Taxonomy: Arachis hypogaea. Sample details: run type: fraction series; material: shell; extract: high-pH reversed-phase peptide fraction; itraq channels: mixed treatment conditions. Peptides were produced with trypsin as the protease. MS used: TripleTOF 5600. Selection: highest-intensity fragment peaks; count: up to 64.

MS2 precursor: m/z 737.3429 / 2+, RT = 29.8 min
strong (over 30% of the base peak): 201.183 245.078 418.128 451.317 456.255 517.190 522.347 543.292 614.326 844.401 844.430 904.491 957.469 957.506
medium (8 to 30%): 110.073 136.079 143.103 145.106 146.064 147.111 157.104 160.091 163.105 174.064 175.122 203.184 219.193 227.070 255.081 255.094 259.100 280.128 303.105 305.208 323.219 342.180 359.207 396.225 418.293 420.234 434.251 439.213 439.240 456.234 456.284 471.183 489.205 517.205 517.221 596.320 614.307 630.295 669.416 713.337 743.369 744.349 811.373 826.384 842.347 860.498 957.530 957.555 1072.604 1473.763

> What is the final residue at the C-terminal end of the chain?
That is arginine (R).

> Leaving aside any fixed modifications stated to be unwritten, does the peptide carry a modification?
Yes, specifically acetylation on the N-terminus.

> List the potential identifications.
[Acetyl]-MEDVITEASPPSR
Estimated confidence: almost certain

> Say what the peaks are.
146.064,a1
175.122,y1
303.105,b2
342.180,y3-17
359.207,y3
418.128,b3
439.240,y4-17
456.255,y4
489.205,a4
517.190,b4
543.292,y5
596.320,y6-18
614.326,y6
630.295,b5
743.369,y7
842.347,b7-18
844.430,y8
957.506,y9

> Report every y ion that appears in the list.
y1, y3, y4, y5, y6, y7, y8 and y9.

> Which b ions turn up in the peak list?
b2, b3, b4 and b5.

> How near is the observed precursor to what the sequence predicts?
With a calculated m/z of 737.3481, the error comes to -7.1 ppm.

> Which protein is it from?
Uncharacterized protein (Ahy_B05g076650, A0A444Z3P4), residues 1 to 13; number of other genes with the same peptide: 1.